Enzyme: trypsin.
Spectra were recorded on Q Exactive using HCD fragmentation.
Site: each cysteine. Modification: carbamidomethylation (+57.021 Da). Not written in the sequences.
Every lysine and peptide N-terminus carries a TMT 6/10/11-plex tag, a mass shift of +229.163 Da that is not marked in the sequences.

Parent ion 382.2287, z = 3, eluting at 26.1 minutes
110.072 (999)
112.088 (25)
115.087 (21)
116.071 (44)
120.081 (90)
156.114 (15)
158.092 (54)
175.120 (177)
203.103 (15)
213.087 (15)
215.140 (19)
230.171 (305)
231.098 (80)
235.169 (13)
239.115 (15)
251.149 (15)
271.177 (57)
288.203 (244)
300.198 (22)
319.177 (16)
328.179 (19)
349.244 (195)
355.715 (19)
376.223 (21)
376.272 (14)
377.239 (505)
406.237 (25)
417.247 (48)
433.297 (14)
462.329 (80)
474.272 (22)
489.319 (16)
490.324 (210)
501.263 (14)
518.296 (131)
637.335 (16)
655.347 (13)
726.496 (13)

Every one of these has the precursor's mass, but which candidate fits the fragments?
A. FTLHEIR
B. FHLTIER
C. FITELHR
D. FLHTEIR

Answer: D

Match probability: 0.99
Peak annotations: 110.072: immonium H, 112.088: immonium R-NH3, 120.081: immonium F, 158.092: y1-NH3, 175.120: y1, 203.103: TE-CO internal, 213.087: TE-H2O internal, 230.171: cleaved tag, 231.098: TE internal, 239.115: HT internal, 251.149: LH internal, 271.177: y2-NH3, 288.203: y2, 319.177: y5-H2O^2, 328.179: y5^2, 349.244: a1, 355.715: b4-H2O^2, 376.223: precursor-H2O^3, 377.239: b1, 417.247: y3, 462.329: a2, 490.324: b2, 501.263: y4-NH3, 518.296: y4, 655.347: y5